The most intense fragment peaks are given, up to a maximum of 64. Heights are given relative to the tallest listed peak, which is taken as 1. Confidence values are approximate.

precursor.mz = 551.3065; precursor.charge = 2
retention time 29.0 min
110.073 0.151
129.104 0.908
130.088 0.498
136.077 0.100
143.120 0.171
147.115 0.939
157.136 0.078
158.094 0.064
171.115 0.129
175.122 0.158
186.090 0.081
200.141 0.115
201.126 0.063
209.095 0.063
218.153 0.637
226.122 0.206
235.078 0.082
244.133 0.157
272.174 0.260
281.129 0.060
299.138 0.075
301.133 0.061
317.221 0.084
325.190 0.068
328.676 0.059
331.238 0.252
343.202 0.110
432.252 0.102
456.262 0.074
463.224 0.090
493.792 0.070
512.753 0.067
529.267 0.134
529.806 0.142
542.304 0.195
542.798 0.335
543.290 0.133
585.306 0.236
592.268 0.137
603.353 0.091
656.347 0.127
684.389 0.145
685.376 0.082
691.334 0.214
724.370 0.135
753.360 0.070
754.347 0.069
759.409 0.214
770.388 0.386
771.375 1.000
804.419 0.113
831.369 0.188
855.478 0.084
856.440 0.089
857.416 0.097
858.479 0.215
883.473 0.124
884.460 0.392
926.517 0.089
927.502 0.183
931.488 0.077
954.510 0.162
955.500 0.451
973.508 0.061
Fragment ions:
* 147.115 = y1 +K
* 218.153 = y2 +A
* 331.238 = y3 +L
* 456.262 = b4
* 585.306 = b5 +E
* 656.347 = b6 +A
* 328.676 = b6^2
* 771.375 = b7 +N[Deamidated]
* 884.460 = b8 +L
* 955.500 = b9 +A
* 129.104 = y1-H2O
* 130.088 = y1-NH3
* 200.141 = y2-H2O
* 201.126 = y2-NH3
* 753.360 = b7-H2O
* 754.347 = b7-NH3
* 927.502 = a9
* 542.304 = precursor-H2O^2
Best match: RAEVEAN[Deamidated]LAK (0.99)
Formula: C46H80N14O17
Precursor mass error: +14.4 ppm
Backbone bonds with an ion: 6 of 9
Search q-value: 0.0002
Neutral mass: 1100.598 Da

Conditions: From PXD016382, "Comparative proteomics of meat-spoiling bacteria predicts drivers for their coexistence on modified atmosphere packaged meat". Recorded for this sample: material: bacterial cells; medium: meat simulation medium; time: exponential growth phase. The proteins had been digested by trypsin. The instrument was Q Exactive HF-X, and the fragmentation method was HCD.